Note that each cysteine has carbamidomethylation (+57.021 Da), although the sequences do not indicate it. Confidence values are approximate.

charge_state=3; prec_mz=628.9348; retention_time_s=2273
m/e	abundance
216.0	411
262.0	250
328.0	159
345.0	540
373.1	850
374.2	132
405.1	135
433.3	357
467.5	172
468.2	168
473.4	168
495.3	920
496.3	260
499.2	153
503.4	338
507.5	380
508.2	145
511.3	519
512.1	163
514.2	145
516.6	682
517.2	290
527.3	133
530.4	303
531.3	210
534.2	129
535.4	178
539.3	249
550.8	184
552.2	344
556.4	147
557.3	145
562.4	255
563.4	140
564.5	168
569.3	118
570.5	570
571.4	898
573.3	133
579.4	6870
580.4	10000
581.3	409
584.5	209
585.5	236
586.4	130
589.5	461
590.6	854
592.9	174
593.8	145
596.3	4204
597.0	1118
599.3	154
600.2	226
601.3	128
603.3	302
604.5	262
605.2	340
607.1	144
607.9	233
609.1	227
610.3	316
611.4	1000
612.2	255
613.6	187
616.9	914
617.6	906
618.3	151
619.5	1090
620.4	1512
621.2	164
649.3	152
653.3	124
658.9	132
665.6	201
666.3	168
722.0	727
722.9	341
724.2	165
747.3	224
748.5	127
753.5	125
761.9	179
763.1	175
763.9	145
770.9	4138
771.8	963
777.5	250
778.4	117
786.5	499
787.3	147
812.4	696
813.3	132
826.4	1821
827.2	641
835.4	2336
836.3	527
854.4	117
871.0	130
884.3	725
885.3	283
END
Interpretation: SQEPISNDQKVS[Phospho]DDDK
How sure: 85%
Could also be: nothing close
Molecular formula: C72H118N21O36P
Error: +2.1 ppm
Matched intensity: 26%
Backbone bonds with an ion: 3 of 15
Observed mass: 1883.783 Da
Ion assignments:
m/z 216.0: b2
m/z 262.0: y2
m/z 345.0: b3
m/z 596.3: precursor-H3PO4 3+
m/z 616.9: y11-H3PO4 2+
m/z 770.9: y13 2+
m/z 786.5: y14-H3PO4 2+
m/z 812.4: b14 2+
m/z 826.4: y14-H2O 2+
m/z 835.4: y14 2+

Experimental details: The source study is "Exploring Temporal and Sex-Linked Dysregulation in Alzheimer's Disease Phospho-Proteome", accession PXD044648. Organism: Mus musculus. Proteins were subjected to digestion with trypsin. Which instrument and fragmentation? LTQ Orbitrap Elite and CID. Expect fragment mass errors of up to 0.5 m/z.